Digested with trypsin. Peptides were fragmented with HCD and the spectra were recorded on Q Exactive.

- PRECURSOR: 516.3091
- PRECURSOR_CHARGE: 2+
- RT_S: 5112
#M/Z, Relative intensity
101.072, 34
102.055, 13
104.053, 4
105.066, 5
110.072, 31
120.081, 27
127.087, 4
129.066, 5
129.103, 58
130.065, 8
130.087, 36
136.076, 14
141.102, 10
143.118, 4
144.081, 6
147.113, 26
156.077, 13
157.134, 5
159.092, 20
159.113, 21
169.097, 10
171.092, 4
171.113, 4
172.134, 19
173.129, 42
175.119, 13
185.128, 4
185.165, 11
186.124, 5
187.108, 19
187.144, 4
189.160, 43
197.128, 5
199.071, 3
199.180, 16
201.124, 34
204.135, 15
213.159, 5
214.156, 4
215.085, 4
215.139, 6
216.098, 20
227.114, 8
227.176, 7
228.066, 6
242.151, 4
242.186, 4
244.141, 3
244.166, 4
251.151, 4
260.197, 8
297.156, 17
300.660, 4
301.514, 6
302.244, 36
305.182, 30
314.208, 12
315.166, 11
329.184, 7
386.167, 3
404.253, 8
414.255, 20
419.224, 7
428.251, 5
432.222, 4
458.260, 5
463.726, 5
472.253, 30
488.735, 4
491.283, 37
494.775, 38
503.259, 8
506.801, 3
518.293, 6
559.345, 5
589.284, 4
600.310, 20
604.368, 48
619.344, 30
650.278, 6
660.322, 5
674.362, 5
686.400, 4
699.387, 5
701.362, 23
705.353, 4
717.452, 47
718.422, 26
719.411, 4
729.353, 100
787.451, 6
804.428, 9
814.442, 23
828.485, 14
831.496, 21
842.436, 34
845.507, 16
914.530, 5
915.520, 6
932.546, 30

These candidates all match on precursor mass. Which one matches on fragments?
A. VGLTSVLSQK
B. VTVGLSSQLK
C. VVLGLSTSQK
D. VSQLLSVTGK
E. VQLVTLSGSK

Best fit: D

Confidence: 0.99
Ion assignments:
101.072 → Imm-Q
129.103 → y1-H2O
130.087 → y1-NH3
147.113 → y1
159.113 → a2
169.097 → b2-H2O
186.124 → y2-H2O
187.108 → b2
204.135 → y2
297.156 → b3-H2O
305.182 → y3
314.208 → int. LLS
315.166 → b3
329.184 → int. SQL
404.253 → y4
414.255 → y8-H2O(2+)
428.251 → b4
458.260 → y9-NH3(2+)
491.283 → y5
604.368 → y6
717.452 → y7
828.485 → b8
845.507 → y8
914.530 → y9-H2O
915.520 → y9-NH3
932.546 → y9